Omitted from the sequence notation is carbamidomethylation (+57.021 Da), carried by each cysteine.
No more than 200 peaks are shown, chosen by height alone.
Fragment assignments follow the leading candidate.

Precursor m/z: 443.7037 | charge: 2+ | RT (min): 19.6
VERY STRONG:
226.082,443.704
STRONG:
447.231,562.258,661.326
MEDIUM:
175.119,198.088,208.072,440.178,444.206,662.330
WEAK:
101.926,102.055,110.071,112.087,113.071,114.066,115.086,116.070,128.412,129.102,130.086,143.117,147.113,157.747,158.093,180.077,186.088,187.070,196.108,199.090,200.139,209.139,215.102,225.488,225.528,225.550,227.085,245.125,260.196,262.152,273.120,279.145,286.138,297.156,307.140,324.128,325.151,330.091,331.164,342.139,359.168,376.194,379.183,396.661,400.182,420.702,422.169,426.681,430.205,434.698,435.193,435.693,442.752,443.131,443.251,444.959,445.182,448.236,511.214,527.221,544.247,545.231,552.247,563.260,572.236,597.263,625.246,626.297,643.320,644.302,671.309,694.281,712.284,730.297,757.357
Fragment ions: y1-H2O = 129.10 | y1-NH3 = 130.09 | y1 = 147.11 | a2 = 198.09 | a2 13C = 199.09 | b2-H2O = 208.07 | internal VD = 215.10 | b2 = 226.08 | b2 13C = 227.09 | y4-NH3 2+ = 273.12 | a3 = 297.16 | b3-H2O = 307.14 | b3 = 325.15 | y5 2+ = 331.16 | y6-H2O 2+ = 379.18 | b4-H2O = 422.17 | y3-NH3 = 430.21 | precursor-H2O 2+ = 434.70 | precursor-NH3 2+ = 435.19 | precursor-NH3 2+ 13C = 435.69 | b4 = 440.18 | precursor 2+ = 443.70 | precursor 2+ 13C = 444.21 | y3 = 447.23 | y3 13C = 448.24 | y4-H2O = 544.25 | y4-NH3 = 545.23 | y4 = 562.26 | y4 13C = 563.26 | y5-H2O = 643.32 | y5-NH3 = 644.30 | y5 = 661.33 | y5 13C = 662.33 | y6-H2O = 757.36
Candidate sequences:
1. (-17.03)-QNVDWNK, more likely than not
Observed mass: 885.393 Da

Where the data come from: The peptides result from digestion with trypsin. The spectra were recorded on LTQ Orbitrap Elite.